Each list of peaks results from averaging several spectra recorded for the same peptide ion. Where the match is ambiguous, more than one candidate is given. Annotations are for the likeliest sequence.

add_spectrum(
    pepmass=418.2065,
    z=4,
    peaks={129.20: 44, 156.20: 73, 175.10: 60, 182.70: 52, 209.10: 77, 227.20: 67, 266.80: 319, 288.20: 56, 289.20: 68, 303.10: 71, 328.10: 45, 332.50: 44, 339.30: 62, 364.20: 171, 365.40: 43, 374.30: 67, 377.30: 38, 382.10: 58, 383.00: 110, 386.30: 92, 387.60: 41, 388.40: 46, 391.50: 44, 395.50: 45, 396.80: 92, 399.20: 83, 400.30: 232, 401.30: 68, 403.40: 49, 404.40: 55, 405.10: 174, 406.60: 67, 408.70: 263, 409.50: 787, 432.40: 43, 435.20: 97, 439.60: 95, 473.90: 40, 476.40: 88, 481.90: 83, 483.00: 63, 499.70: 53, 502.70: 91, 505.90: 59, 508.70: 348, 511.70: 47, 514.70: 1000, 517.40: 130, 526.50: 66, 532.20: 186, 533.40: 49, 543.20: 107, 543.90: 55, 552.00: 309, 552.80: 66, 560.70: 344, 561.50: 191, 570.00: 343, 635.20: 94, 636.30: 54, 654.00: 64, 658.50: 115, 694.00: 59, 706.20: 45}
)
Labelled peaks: 156.20 = y1 +H; 227.20 = y2 +A; 364.20 = y3 +H; 435.20 = y4 +A; 532.20 = y5 +P; 266.80 = y5(2+); 706.20 = y7 +SS; 508.70 = y10(2+) +HAT; 543.90 = y11(2+) +A; 658.50 = y13(2+) +TQ; 514.70 = y15(3+) +PE; 396.80 = b7(2+); 570.00 = b11(2+); 517.40 = b10-18(2+); 560.70 = b11-18(2+); 439.60 = y9(2+) or y13(3+); 365.40 = y3 M+1
Hits:
1. KPETQAHATSSPAHAH (confidence 99%)
PTMs: none
Elemental formula: C70H108N24O24
Calculated monoisotopic mass: 1668.7968 Da
Share of listed intensity explained: 44%
Bond coverage: 11 of 15
Stretches of unproven order: P2-E3, T4-Q5, A8-T9

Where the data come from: Derived from Schizosaccharomyces pombe. The method of fragmentation was CID. Fragments were measured at unit resolution, so match them within 0.5 m/z.